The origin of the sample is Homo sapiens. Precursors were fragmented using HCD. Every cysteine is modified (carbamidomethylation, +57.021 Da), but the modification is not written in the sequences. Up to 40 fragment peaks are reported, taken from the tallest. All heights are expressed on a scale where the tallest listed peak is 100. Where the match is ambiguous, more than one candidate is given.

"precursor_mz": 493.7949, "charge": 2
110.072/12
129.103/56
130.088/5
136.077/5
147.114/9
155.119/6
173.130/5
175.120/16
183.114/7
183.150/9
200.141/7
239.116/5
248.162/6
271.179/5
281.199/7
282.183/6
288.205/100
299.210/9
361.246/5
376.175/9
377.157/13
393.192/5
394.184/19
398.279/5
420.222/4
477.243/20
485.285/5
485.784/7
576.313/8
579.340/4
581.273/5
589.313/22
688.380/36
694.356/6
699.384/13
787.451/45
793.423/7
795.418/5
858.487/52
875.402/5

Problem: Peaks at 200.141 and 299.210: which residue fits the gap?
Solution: The spacing of 99.069 matches valine (V), whose residue mass is 99.068.

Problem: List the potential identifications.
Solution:
1. KAVVWDLR	secure, 99%

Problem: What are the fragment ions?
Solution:
- 175.120: y1
- 183.114: b2-17
- 200.141: b2
- 271.179: y2-17
- 281.199: b3-18
- 282.183: b3-17
- 288.205: y2
- 299.210: b3
- 398.279: b4
- 485.285: p-17^2
- 589.313: y4
- 688.380: y5
- 699.384: b6
- 787.451: y6
- 858.487: y7

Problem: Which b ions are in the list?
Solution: b2, b3, b4 and b6.

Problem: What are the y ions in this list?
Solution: y1, y2, y4, y5, y6 and y7.